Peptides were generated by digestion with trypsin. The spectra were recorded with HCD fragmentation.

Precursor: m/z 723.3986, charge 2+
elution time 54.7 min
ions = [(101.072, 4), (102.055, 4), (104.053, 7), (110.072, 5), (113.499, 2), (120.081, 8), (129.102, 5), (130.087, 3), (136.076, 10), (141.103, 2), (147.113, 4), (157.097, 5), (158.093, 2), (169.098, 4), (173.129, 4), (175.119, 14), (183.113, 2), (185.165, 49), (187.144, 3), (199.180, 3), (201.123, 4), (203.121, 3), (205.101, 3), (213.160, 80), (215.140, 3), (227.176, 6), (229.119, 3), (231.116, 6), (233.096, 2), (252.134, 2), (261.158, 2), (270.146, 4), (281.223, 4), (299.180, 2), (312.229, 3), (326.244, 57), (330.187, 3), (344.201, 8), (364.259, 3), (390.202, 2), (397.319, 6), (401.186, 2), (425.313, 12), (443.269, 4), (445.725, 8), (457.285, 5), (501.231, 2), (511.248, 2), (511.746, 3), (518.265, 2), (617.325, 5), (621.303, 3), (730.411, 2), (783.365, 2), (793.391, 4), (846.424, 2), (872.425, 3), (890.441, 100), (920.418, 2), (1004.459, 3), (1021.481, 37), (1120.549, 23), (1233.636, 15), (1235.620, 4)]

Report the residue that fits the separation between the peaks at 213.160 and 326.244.
Peak-to-peak difference 113.084; matches leucine or isoleucine (L/I), residue mass 113.084.

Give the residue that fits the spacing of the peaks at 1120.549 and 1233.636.
Gap 113.087: leucine or isoleucine (L/I), residue mass 113.084.

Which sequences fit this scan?
VILVMPATMSVER
Conf.: 99%

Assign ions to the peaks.
175.12 -> y1, 621.30 -> y5, 793.39 -> y7, 890.44 -> y8, 445.73 -> y8++, 1021.48 -> y9, 511.25 -> y9++, 1120.55 -> y10, 1233.64 -> y11, 617.33 -> y11++, 213.16 -> b2, 326.24 -> b3, 425.31 -> b4, 158.09 -> y1-NH3, 872.43 -> y8-H2O, 1004.46 -> y9-NH3, 185.17 -> a2, 397.32 -> a4, 141.10 -> internal PA-CO, 169.10 -> internal PA, 199.18 -> internal IL-CO, 201.12 -> internal VE-CO, 203.12 -> internal VM-CO, 205.10 -> internal TM-CO, 227.18 -> internal IL, 229.12 -> internal VE, 231.12 -> internal VM, 233.10 -> internal TM, 252.13 -> internal PAT-H2O, 270.15 -> internal PAT, 344.20 -> internal LVM, 401.19 -> internal MPAT, 457.29 -> internal ILVM, 102.06 -> immonium E, 104.05 -> immonium M

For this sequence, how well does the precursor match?
Against the calculated m/z of 723.3964, the error is +3.1 ppm.